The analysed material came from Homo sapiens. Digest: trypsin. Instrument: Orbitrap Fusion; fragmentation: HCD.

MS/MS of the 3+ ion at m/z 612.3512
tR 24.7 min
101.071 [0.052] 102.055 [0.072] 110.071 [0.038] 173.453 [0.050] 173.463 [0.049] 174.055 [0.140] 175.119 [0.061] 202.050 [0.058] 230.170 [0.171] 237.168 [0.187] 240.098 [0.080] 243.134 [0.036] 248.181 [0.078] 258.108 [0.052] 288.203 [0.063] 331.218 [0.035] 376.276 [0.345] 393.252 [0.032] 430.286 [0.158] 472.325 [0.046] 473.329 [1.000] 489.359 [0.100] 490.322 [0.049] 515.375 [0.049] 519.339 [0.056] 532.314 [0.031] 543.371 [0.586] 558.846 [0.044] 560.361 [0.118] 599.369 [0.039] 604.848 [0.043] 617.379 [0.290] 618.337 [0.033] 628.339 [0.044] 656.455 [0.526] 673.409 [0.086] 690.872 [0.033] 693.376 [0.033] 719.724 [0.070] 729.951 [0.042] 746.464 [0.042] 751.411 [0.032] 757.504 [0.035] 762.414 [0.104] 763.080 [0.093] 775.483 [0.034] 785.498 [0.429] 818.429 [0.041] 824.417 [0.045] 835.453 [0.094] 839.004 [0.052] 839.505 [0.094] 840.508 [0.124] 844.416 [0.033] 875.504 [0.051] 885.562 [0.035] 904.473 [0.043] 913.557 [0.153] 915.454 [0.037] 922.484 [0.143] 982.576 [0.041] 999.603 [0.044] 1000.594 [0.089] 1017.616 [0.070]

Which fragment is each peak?
376.276 -> y1, 473.329 -> y2, 237.168 -> y2++, 560.361 -> y3, 617.379 -> y4, 835.453 -> y5, 922.484 -> y6, 331.218 -> b1, 430.286 -> b2, 543.371 -> b3, 656.455 -> b4, 785.498 -> b5, 913.557 -> b6, 1000.594 -> b7, 599.369 -> y4-H2O, 818.429 -> y5-NH3, 904.473 -> y6-H2O, 982.576 -> b7-H2O, 515.375 -> a3, 757.504 -> a5, 885.562 -> a6, 240.098 -> int. EQ-H2O, 243.134 -> int. IE, 258.108 -> int. EQ, 101.071 -> immonium Q, 102.055 -> immonium E, 230.170 -> tag ion

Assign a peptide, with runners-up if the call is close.
[+229.1629]-TVIIEQSW[+31.9898]GSPK[+229.1629] (0.90)

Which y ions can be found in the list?
y1, y2, y3, y4, y5 and y6.

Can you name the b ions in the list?
b1, b2, b3, b4, b5, b6 and b7.

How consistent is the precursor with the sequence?
Against the calculated m/z of 612.3487, the error is +4.1 ppm.